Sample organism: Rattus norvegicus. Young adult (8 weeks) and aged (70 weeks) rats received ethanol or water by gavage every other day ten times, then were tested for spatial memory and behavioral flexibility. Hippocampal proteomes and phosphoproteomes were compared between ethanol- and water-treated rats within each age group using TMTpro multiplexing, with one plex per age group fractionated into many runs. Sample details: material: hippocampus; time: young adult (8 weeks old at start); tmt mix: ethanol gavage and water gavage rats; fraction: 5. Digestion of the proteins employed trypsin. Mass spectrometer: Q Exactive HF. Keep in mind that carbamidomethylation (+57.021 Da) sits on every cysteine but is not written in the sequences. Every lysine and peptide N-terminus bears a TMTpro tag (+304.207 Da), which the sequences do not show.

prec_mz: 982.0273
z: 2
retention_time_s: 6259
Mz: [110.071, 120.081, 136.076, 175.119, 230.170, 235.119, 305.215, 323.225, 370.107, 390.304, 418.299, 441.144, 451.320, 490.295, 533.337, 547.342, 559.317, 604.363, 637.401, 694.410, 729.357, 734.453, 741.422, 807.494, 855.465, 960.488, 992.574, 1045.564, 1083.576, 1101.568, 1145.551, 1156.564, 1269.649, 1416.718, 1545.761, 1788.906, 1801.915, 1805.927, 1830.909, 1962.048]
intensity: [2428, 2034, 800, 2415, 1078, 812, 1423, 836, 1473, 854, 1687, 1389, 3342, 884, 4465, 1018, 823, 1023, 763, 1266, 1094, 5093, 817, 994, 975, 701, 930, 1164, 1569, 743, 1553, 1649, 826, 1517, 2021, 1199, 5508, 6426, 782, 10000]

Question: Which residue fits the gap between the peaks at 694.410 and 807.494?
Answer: The gap equals 113.084 and corresponds to leucine or isoleucine (L/I), which has a residue mass of 113.084.

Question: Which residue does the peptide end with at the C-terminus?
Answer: Arginine [R].

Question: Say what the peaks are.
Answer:
m/z 175.119: y1 +R
m/z 729.357: y5
m/z 1156.564: y9
m/z 1269.649: y10 +I
m/z 1416.718: y11 +F
m/z 1545.761: y12 +E
m/z 418.299: b1 +I
m/z 547.342: b2 +E
m/z 694.410: b3 +F
m/z 807.494: b4 +I
m/z 992.574: b6 +GQ
m/z 390.304: a1
m/z 120.081: imm(F)
m/z 136.076: imm(Y)
m/z 305.215: tag ion

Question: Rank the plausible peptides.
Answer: IEFIGQIELYYDR, probability 99%

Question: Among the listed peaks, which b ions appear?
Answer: b1, b2, b3, b4 and b6.

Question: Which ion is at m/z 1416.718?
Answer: mz=1416.718; ion=y11; description=the last 11 residues (FIGQIELYYDR), charge 1+